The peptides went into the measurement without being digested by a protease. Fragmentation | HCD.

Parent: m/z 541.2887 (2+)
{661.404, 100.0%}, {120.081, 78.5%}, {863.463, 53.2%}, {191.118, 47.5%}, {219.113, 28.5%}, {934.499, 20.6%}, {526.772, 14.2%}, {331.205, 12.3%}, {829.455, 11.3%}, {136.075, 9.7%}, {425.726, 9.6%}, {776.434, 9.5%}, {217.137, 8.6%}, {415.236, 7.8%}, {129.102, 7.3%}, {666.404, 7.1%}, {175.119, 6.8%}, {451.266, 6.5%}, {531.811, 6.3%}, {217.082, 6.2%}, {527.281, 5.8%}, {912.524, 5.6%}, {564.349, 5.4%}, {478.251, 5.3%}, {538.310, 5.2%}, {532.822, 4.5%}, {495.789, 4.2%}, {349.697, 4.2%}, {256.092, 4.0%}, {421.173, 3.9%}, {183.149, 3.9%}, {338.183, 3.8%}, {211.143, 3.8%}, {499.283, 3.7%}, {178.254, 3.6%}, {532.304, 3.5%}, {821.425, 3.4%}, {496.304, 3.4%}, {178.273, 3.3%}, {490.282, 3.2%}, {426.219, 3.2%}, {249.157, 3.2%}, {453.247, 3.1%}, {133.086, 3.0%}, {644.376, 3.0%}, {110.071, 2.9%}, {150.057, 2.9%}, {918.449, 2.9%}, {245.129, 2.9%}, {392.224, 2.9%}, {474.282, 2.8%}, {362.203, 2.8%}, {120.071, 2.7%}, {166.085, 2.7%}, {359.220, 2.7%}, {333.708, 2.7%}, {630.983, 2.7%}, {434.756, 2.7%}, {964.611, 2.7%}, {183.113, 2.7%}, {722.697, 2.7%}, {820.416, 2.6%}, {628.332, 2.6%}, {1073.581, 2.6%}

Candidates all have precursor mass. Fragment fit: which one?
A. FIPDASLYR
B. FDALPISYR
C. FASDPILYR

FASDPILYR, candidate C.

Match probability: 99%
Annotation: 120.081 -> F immonium, 136.075 -> Y immonium, 175.119 -> y1, 183.149 -> int(PI-CO), 191.118 -> a2, 211.143 -> int(PI), 219.113 -> b2, 331.205 -> y5 2+, 338.183 -> y2, 421.173 -> b4, 451.266 -> y3, 564.349 -> y4, 644.376 -> y5-NH3, 661.404 -> y5, 776.434 -> y6, 863.463 -> y7, 934.499 -> y8